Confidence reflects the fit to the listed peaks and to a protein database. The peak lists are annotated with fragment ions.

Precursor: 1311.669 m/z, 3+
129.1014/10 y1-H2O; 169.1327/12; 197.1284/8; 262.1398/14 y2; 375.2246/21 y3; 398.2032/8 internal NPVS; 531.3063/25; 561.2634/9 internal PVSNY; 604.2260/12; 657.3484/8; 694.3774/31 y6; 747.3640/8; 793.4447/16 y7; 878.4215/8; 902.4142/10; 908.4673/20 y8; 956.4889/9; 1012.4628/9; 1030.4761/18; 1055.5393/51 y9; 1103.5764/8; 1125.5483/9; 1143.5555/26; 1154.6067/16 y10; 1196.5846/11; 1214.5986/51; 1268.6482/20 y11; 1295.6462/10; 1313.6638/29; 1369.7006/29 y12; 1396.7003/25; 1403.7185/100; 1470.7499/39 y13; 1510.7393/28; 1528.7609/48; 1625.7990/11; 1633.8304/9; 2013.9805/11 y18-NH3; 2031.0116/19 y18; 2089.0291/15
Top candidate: FVKENLFFNHQLAVTNPVSNYTTNVFDVYGVIDK (prob. 90%)
Modifications: none | Chemical formula: C183H270N44O53 | Calculated mass: 3931.9785 Da | Explained intensity: 38% | Bond coverage: 11 of 33 | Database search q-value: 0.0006

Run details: The peptides result from digestion with trypsin.